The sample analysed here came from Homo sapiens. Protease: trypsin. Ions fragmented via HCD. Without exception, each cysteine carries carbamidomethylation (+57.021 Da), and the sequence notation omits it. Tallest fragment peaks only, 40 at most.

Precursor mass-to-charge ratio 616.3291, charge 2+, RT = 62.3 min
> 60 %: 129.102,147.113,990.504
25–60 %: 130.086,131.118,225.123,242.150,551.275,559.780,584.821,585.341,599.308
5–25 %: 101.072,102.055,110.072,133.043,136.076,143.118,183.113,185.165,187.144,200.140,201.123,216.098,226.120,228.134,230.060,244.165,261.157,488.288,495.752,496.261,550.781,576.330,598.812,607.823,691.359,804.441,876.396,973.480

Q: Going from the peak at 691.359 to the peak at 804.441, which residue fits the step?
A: Between the peaks lies a gap of 113.082, matching leucine or isoleucine (L/I), for which the residue mass is 113.084.

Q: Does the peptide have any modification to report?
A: The answer is no.

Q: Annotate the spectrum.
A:
147.113	y1 +K
576.330	y4 +RCL
691.359	y5 +D
804.441	y6 +I
990.504	y8 +GE
495.752	y8++
559.780	y9++ +Q
242.150	b2 +LQ
129.102	y1-H2O
130.086	y1-NH3
973.480	y8-NH3
550.781	y9-H2O++
551.275	y9-NH3++
225.123	b2-NH3
101.072	immonium Q
102.055	immonium E
133.043	immonium C(cam)

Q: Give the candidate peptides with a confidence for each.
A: LQGEIDRCLK (prob. 0.99)